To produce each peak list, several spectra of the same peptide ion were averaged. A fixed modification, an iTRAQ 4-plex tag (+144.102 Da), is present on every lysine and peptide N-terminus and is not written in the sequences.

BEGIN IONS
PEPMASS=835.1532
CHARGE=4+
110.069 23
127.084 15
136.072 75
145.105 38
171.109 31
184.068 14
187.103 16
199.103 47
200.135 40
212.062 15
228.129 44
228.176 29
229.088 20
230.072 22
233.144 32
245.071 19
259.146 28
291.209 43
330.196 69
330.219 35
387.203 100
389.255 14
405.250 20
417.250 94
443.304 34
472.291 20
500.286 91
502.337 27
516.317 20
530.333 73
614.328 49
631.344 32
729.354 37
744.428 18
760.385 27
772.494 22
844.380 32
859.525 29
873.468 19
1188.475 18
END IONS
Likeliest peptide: NQINDDNDDENNSYINIEDVSGKIPTI
Match probability: 90%
Theoretical neutral mass: 3336.5837 Da
Bonds covered: 11 of 26
Residues the ladder does not order: N7-D9, E10-V20, G22-I24, T26-I27
Labelled peaks: 136.072 [immonium Y], 145.105 [cleaved tag], 233.144 [y2], 259.146 [b1], 330.196 [y3], 387.203 [b2], 417.250 [int(SGK)], 443.304 [int(GKI)], 472.291 [a3], 500.286 [b3], 516.317 [int(VSGK)], 530.333 [int(SGKI)], 614.328 [b4], 729.354 [b5], 772.494 [y6], 844.380 [b6], 859.525 [y7], 1188.475 [b9]

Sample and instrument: This sample is of Plasmodium falciparum origin. Fragmented using HCD.